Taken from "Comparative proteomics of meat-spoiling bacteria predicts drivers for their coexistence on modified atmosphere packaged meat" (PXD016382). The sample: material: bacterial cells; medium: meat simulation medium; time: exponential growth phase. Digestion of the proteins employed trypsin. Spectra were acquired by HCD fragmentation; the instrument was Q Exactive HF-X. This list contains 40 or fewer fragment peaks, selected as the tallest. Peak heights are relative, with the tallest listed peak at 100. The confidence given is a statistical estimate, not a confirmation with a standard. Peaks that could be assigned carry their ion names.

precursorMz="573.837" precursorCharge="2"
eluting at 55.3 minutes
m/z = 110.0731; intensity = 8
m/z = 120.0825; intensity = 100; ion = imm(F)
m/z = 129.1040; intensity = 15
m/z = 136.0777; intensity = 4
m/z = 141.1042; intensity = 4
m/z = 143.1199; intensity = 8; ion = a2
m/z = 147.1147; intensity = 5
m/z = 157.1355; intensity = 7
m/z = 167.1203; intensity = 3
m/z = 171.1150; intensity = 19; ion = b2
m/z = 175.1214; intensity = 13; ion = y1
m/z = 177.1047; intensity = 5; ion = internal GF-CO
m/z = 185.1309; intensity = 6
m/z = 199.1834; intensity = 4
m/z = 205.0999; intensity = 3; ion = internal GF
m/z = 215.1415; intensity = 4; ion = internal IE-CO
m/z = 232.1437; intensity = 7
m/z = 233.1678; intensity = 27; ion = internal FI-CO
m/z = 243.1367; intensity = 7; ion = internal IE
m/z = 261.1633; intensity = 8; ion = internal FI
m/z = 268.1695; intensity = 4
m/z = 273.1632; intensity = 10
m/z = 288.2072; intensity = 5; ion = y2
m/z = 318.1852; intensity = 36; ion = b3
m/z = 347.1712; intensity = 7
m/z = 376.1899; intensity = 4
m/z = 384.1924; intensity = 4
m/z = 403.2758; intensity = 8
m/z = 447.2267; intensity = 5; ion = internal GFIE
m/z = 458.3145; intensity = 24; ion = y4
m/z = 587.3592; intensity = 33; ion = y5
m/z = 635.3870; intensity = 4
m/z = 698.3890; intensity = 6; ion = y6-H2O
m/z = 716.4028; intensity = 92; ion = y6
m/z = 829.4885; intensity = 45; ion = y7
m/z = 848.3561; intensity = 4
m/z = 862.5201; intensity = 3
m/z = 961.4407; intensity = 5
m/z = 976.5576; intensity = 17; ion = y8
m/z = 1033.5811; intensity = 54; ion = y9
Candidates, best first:
1. IGFIEEGILR | near certain
Calculated monoisotopic mass: 1145.6445 Da | Backbone bonds with an ion: 8 of 9 | Order taken from the database: G7-I8